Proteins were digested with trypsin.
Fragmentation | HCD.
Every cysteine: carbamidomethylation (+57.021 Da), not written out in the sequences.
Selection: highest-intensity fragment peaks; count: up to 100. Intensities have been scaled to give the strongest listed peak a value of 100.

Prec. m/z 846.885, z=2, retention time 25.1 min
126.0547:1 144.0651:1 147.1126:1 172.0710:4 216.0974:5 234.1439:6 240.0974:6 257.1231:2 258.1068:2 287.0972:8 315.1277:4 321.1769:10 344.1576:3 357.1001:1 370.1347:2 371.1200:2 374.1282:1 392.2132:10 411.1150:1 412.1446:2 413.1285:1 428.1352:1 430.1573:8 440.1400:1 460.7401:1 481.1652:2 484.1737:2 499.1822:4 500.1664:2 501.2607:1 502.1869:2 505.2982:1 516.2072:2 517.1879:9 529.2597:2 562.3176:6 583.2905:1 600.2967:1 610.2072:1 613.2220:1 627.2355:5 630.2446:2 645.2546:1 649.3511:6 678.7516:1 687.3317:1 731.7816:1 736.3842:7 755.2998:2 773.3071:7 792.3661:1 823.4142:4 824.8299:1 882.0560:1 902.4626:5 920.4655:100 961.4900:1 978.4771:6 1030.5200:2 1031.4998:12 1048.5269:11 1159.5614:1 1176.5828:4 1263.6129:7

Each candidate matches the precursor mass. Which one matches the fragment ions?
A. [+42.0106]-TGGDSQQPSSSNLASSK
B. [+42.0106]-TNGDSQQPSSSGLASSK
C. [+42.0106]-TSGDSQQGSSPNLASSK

(B)
Ion matches (b and y): 7 for A, 21 for B and 6 for C.

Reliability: 99%
Fragment annotation: 144.0651 -> b(1) | 147.1126 -> y(1) | 172.0710 -> int NG | 216.0974 -> int SQ | 234.1439 -> y(2) | 240.0974 -> b(2)-18 | 257.1231 -> int QQ | 258.1068 -> b(2) | 287.0972 -> int NGD | 315.1277 -> b(3) | 321.1769 -> y(3) | 344.1576 -> int SQQ | 374.1282 -> int NGDS | 392.2132 -> y(4) | 412.1446 -> b(4)-18 | 413.1285 -> b(4)-17 | 430.1573 -> b(4) | 460.7401 -> y(10)^2+ | 499.1822 -> b(5)-18 | 500.1664 -> b(5)-17 | 505.2982 -> y(5) | 517.1879 -> b(5) | 529.2597 -> int PSSSGL | 562.3176 -> y(6) | 627.2355 -> b(6)-18 | 645.2546 -> b(6) | 649.3511 -> y(7) | 736.3842 -> y(8) | 755.2998 -> b(7)-18 | 773.3071 -> b(7) | 823.4142 -> y(9) | 902.4626 -> y(10)-18 | 920.4655 -> y(10) | 1030.5200 -> y(11)-18 | 1031.4998 -> y(11)-17 | 1048.5269 -> y(11) | 1159.5614 -> y(12)-17 | 1176.5828 -> y(12) | 1263.6129 -> y(13)